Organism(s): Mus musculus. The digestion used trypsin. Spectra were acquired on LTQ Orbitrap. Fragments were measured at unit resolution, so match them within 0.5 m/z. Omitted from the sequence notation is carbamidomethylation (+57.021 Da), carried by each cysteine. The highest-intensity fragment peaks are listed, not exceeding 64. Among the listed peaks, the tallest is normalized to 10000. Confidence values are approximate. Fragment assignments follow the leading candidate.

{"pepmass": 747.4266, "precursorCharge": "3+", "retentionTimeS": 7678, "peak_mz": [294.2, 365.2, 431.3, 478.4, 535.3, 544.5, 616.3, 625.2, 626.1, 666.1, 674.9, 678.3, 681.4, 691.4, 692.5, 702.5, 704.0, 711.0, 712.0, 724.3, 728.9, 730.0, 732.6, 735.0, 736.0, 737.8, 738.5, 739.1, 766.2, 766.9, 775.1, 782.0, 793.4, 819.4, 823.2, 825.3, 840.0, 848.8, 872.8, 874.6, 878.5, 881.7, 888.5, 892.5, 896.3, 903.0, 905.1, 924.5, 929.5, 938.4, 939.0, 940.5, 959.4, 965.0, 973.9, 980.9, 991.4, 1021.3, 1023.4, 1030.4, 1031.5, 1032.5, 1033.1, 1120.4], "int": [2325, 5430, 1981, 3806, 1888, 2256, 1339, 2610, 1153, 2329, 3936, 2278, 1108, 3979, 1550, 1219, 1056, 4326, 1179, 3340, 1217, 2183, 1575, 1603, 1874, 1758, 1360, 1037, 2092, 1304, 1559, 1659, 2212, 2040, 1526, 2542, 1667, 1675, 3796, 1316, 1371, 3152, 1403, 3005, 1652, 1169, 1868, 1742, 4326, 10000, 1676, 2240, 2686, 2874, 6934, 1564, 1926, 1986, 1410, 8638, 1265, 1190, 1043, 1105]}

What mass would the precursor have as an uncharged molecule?
2239.258 Da. Working: subtract the proton mass 1.00728 from the m/z, then multiply by 3.

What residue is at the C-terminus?
R, arginine.

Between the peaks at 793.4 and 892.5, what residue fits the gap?
Gap 99.1: valine (V), residue mass 99.1.

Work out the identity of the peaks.
mz,ion
294.2,y2
365.2,y3
478.4,y4
678.3,y6
793.4,y7
892.5,y8
903.0,y17^2
625.2,b12^2
674.9,b13^2
724.3,b14^2
782.0,b15^2
825.3,b16^2
881.7,b17^2
938.4,b18^2
973.9,b19^2
1030.4,b20^2
616.3,b12-18^2
929.5,b18-18^2
965.0,b19-18^2

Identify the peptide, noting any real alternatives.
VHAELADVLTEAVVDSILAIR[Label:13C(6)] (very high)